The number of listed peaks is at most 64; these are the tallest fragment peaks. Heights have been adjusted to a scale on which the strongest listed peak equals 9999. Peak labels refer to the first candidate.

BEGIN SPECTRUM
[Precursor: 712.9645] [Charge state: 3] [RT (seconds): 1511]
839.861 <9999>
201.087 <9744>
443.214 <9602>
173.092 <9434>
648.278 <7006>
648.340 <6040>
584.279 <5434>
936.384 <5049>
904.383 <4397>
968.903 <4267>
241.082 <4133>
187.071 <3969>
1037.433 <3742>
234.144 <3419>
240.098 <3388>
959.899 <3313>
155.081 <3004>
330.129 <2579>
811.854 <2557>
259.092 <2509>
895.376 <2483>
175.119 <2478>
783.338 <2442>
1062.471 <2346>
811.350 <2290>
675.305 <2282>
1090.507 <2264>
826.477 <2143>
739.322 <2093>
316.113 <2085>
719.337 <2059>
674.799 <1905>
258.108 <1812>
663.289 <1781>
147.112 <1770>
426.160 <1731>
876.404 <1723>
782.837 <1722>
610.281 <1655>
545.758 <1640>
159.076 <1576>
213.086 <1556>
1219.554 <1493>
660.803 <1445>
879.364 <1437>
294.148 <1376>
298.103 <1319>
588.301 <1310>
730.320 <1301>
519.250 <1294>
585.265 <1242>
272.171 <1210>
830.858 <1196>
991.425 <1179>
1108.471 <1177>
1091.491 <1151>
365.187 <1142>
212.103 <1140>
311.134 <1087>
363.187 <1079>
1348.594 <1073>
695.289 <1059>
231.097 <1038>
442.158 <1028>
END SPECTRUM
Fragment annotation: 147.11 (y1+), 234.14 (y2+), 363.19 (y3+), 588.30 (y5+), 1090.51 (y10+), 545.76 (y10++), 1219.55 (y11+), 610.28 (y11++), 1348.59 (y12+), 674.80 (y12++), 739.32 (y13++), 782.84 (y14++), 811.35 (y15++), 839.86 (y16++), 904.38 (y17++), 968.90 (y18++), 201.09 (b2+), 330.13 (b3+), 730.32 (y13-H2O++), 830.86 (y16-H2O++), 895.38 (y17-H2O++), 959.90 (y18-H2O++), 173.09 (a2+), 159.08 (EG-CO internal), 187.07 (EG internal), 231.10 (EE-CO internal), 240.10 (QE-H2O internal), 241.08 (EE-H2O internal), 258.11 (QE internal), 259.09 (EE internal), 298.10 (EEG-H2O internal), 316.11 (EEG internal), 675.31 (y12++ iso1), 783.34 (y14++ iso1), 811.85 (y15++ iso1)
Proposed peptide: AEEEGGSEEEGSDRSPQESK
Match confidence: very high
Runners-up: none in contention
Modified residues: none | Chemical formula: C82H129N25O42 | Calculated mass: 2135.8727 Da | Explained intensity: 58% | Bond coverage: 13 of 19 | From protein: Neurofilament medium polypeptide (Nefm, P08553) | Taxon: Mus musculus | Residues the ladder does not order: A1-E2, G11-S15, P16-Q17

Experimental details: The sample was prepared from Mus musculus. Conditions of this sample: genotype: wild type. For digestion, trypsin was used. Acquisition details: instrument Q Exactive Plus, fragmentation HCD.